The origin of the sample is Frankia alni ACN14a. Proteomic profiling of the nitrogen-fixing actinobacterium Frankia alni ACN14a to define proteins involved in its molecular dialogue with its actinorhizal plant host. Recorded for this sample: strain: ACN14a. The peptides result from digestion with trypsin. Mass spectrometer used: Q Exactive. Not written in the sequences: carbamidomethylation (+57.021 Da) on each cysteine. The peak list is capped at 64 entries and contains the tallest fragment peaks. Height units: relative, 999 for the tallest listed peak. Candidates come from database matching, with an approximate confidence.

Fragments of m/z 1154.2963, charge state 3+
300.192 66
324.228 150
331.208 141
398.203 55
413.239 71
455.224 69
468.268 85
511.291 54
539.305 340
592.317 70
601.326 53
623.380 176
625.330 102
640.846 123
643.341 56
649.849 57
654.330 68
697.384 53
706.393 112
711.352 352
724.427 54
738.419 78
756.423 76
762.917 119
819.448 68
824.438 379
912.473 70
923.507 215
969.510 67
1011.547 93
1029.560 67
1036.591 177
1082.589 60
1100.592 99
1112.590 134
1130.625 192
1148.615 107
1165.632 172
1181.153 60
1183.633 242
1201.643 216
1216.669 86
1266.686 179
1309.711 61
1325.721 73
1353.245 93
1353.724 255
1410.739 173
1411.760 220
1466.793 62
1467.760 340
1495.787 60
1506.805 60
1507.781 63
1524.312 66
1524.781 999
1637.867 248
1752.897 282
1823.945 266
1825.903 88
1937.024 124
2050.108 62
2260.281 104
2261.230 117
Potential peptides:
  IGLSGTGGLSSVATPILLADIGGGSTELVLGDAHGVR - near certain
PTMs: none; Formula: C150H254N42O51; Explained intensity: 82%; Bond coverage: 26 of 36; From protein: Guanosine pentaphosphatase, also has exopolyphosphatase activity (gppA, Q0RCH1); Organism: Frankia alni; Measured neutral mass: 3459.867 Da
Identified fragments: 1524.781 is y16, 824.438 is y8, 711.352 is y7, 539.305 is y5, 1467.760 is y15, 1752.897 is y18, 1823.945 is y19, 1353.724 is y13, 1637.867 is y17, 1183.633 is b14-H2O, 1411.760 is b16, 1201.643 is b14, 923.507 is y9, 1130.625 is y23^2, 1266.686 is y12, 1036.591 is y10, 623.380 is int PILLAD, 1410.739 is y14, 1165.632 is y11, 324.228 is int PIL, 331.208 is y3, 1937.024 is y20, 1148.615 is p-NH3^3, 625.330 is b8-H2O, 1100.592 is b13, 1353.245 is y28^2, 1011.547 is b12-H2O, 1216.669 is y25^2, 468.268 is y4, 738.419 is b9-H2O, 756.423 is b9, 413.239 is int LLAD, 912.473 is y19^2, 819.448 is y17^2, 654.330 is y6, 1029.560 is b12, 1466.793 is y31^2, 2050.108 is y21, 1309.711 is y27^2, 1082.589 is b13-H2O, 1181.153 is y24^2, 643.341 is b8, 511.291 is b6-H2O